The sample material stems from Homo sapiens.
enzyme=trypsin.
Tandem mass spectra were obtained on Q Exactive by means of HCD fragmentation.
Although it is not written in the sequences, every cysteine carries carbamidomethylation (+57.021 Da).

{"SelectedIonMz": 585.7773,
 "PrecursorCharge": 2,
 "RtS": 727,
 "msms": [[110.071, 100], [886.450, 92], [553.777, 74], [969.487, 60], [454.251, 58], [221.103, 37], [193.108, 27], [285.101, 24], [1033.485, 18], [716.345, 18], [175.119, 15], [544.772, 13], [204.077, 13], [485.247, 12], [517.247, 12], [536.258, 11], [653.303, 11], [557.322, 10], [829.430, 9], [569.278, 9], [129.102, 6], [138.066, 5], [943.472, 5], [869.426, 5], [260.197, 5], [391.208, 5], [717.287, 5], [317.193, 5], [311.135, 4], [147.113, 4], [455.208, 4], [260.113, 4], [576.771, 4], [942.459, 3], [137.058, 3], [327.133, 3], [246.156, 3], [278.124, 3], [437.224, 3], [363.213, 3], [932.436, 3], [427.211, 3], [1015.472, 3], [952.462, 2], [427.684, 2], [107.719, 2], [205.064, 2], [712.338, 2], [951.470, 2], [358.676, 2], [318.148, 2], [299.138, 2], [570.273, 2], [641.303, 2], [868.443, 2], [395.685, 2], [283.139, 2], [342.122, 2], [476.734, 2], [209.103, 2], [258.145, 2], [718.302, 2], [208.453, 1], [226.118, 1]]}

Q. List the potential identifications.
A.
#1 HM(+15.99)GLFDHAAR - 0.99

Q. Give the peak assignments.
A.
- H immonium, 110.071
- y1, 175.119
- M(+15.99)G internal, 205.064
- HA internal, 209.103
- b2-64, 221.103
- y2, 246.156
- b3-64, 278.124
- b2, 285.101
- y3, 317.193
- M(+15.99)GL internal, 318.148
- b3, 342.122
- y6^2, 358.676
- b4-64, 391.208
- a4, 427.211
- b7^2, 427.684
- y4-17, 437.224
- y4, 454.251
- b4, 455.208
- y9-64^2, 485.247
- y9^2, 517.247
- prec-64^2, 553.777
- y5, 569.278
- prec-18^2, 576.771
- b6-64, 653.303
- y6, 716.345
- y7, 829.430
- y8-18, 868.443
- y8-17, 869.426
- y8, 886.450
- b9-64, 932.436
- y9-64, 969.487
- y9-18, 1015.472
- y9, 1033.485

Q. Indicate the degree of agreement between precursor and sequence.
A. Theory gives m/z 585.7773; the error is then 0.0 ppm.